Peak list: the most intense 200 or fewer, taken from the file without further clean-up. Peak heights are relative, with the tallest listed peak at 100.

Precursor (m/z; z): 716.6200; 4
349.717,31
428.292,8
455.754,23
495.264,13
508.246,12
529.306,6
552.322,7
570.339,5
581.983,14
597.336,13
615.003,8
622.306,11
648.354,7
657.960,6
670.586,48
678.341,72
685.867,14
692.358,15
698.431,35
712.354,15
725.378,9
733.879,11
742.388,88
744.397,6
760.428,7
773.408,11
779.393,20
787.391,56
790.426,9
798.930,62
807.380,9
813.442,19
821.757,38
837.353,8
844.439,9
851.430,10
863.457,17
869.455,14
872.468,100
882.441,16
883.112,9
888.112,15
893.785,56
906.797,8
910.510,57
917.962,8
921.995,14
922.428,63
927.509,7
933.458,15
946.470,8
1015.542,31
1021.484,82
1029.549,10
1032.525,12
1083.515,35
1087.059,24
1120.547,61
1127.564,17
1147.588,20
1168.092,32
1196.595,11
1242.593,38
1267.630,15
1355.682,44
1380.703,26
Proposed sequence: ALSEKYDDVVFLKLDCNPDNRPLAK
Conf.: high
Modifications: none
Molecular formula: C127H203N33O40S
Precursor mass error: -2.7 ppm
Matched intensity: 72%
Bonds covered: 17 of 24
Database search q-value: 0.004
Fragment annotation:
ion	m/z
y6++	349.717
y4	428.292
y8++	455.754
y13+++	495.264
b5	529.306
y15+++	581.983
y16+++	615.003
y12++	678.341
b6	692.358
y6	698.431
precursor-NH3++++	712.354
y13-NH3++	733.879
y13++	742.388
a7	779.393
y14-NH3++	790.426
y14++	798.930
b7	807.380
y7	813.442
y21+++	821.757
y15-H2O++	863.457
y15++	872.468
y23+++	893.785
y8	910.510
y16++	921.995
b8	922.428
b9	1021.484
b19++	1083.515
b10	1120.547
y10	1127.564
y20++	1168.092
y11	1242.593
b11	1267.630
y12	1355.682
b12	1380.703

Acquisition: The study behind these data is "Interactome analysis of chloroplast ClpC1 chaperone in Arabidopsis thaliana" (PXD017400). Taxon: Arabidopsis thaliana. The sample: material: rosette leaf, StrepTactin affinity eluate. Digestion enzyme: trypsin. Source instrument: Q Exactive.